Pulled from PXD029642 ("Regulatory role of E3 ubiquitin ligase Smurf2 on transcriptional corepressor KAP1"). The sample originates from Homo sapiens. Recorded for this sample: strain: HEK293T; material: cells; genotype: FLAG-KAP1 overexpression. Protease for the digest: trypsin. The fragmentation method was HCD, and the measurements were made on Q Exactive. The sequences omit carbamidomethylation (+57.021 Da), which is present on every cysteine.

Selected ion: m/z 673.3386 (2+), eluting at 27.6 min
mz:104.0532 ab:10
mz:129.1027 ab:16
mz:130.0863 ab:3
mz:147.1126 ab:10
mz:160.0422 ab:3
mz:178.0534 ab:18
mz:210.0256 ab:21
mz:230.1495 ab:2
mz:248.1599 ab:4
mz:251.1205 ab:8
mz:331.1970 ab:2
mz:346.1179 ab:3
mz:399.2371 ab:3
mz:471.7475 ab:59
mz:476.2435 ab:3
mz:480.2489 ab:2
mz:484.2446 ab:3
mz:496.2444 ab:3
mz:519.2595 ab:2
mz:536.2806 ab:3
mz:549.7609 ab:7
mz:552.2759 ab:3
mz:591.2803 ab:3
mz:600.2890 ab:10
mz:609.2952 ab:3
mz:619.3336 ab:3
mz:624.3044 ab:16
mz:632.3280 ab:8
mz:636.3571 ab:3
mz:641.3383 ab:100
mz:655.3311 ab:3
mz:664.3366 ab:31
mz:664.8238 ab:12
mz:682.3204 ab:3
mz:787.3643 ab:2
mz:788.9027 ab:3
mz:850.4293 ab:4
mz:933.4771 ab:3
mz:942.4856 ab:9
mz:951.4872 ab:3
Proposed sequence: LERQHWTM[Oxidation]TK
Est. probability: 0.99
Error: +1.3 ppm | Backbone bonds with an ion: 7 of 9 | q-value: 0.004 | Species: Homo sapiens | Neutral mass: 1344.663 Da | Order taken from the database: L1-E2, Q4-H5
Peak annotations:
  147.1126 y1 +K
  248.1599 y2 +T
  496.2444 y4 +TM[Oxidation]
  682.3204 y5 +W
  552.2759 y8++ +RQH
  399.2371 b3 +LER
  850.4293 b6 +QHW
  951.4872 b7 +T
  476.2435 b7++
  549.7609 b8++ +M[Oxidation]
  600.2890 b9++ +T
  129.1027 y1-H2O
  130.0863 y1-NH3
  230.1495 y2-H2O
  331.1970 y3-CH4SO
  933.4771 b7-H2O
  591.2803 b9-H2O++
  641.3383 prec-CH4SO++
  664.3366 prec-H2O++
  664.8238 prec-NH3++
  104.0532 Imm-M